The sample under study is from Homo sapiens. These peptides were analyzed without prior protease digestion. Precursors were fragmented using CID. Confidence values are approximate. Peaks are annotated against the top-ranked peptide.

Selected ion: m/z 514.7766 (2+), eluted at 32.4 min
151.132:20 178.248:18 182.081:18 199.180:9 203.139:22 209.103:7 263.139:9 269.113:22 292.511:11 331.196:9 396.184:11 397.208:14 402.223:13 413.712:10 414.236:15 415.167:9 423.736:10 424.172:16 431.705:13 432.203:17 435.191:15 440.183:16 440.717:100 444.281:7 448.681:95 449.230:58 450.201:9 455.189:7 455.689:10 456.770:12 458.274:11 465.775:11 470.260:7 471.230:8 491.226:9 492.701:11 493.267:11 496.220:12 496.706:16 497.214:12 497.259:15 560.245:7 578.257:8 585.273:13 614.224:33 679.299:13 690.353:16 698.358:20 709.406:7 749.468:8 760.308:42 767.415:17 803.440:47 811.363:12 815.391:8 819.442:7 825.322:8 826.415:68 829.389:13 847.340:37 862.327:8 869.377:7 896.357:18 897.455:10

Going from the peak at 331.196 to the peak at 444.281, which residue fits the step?
Gap of 113.085 observed, consistent with residue mass 113.084 for leucine or isoleucine (L/I).

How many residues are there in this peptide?
9 residues in total.

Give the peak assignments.
ion	m/z
y2	203.139
y3	331.196
y4	444.281
b4	471.230
b5	585.273
b6	698.358
b7	826.415
b7++	413.712
b8	897.455
b8++	449.230
b8-NH3++	440.717

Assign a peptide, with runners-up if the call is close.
{"NREANLQAL": "99%"}

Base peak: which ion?
m/z 440.717 = b8-NH3++; the first 8 residues (NREANLQA), charge 2+ after loss of ammonia.